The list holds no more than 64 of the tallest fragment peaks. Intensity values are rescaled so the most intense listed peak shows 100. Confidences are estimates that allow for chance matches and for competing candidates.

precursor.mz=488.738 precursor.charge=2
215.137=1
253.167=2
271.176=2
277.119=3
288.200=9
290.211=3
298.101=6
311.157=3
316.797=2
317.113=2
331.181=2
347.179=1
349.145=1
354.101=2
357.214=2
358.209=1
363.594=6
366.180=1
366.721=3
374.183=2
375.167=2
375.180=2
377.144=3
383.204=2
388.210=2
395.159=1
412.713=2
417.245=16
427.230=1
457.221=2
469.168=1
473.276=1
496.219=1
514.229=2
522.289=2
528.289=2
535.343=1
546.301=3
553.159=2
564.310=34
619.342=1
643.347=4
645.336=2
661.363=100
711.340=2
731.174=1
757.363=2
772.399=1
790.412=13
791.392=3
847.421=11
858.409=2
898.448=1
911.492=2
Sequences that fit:
1) EGEPFELR (confident)
Molecular formula: C43H65N11O15; Monoisotopic mass: 975.4662 Da; Cleavages seen: 6 of 7; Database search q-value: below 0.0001; Precursor neutral mass: 975.461 Da; Residues whose order the peaks leave open: L7-R8
Ions assigned:
ion	m/z
y2-NH3	271.176
int(FE)	277.119
y2	288.200
b3-H2O	298.101
y5^2	331.181
b4-H2O	395.159
y3	417.245
y4-H2O	546.301
y4	564.310
y5-H2O	643.347
y5	661.363
y6-H2O	772.399
y6	790.412
y7	847.421

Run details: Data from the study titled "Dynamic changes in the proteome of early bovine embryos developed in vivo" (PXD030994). Sampled organism(s): Bos taurus. Conditions of this sample: strain: Holstein (donor dams); material: pooled embryos; setting: developed in vivo; time: 8-12 cell stage. Digestion was done with trypsin. Mass spectrometer: timsTOF Pro.